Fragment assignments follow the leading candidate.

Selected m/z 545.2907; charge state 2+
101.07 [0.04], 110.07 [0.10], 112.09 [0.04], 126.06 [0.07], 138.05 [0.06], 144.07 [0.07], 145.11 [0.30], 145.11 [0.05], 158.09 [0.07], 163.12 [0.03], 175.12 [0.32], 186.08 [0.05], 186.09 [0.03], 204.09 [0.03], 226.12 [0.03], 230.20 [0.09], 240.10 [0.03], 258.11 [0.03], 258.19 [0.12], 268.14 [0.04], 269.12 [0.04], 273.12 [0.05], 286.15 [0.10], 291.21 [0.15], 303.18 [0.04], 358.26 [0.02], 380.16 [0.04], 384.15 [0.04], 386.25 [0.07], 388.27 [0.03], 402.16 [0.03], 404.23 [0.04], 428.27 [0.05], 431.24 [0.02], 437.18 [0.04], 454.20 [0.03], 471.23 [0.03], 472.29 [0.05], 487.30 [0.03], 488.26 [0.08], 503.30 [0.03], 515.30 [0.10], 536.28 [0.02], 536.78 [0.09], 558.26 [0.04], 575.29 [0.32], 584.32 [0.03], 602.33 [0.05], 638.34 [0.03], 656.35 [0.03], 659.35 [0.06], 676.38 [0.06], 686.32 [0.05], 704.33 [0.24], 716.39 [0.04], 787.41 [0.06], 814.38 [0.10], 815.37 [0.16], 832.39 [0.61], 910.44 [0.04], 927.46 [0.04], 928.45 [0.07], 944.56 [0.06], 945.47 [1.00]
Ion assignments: {"y1": 175.12, "y2": 303.18, "y3": 431.24, "y4": 488.26, "y5": 575.29, "y6": 704.33, "y7": 832.39, "b1": 258.19, "b2": 386.25, "b3": 515.30, "b4": 602.33, "b5": 659.35, "b6": 787.41, "y1-NH3": 158.09, "y2-NH3": 286.15, "y4-NH3": 471.23, "y5-NH3": 558.26, "y6-H2O": 686.32, "y7-H2O": 814.38, "y7-NH3": 815.37, "b4-H2O": 584.32, "a1": 230.20, "a2": 358.26, "a3": 487.30, "p-H2O^2+": 536.28, "p-NH3^2+": 536.78, "int(GQ)": 186.09, "int(QE-H2O)": 240.10, "int(QE)": 258.11, "int(SGQ)": 273.12, "int(QESG)": 402.16, "Imm-Q": 101.07, "Imm-R-NH3": 112.09, "whole tag": 145.11}
Potential peptides: {"[iTRAQ4plex]-LQESGQQR": "confident, 99%"}
Elemental formula: C41[13C]3H76N15[15N]O16; Theoretical neutral mass: 1088.5696 Da; Error: -2.5 ppm; Matched intensity: 59%; Precursor neutral mass: 1088.567 Da; Stretches of unproven order: none

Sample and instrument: The origin of the sample is Mus musculus. Conditions of this sample: material: sperm; itraq mix: Cmtm4 knockout and wild type. The peptides result from digestion with trypsin. Instrument | Q Exactive.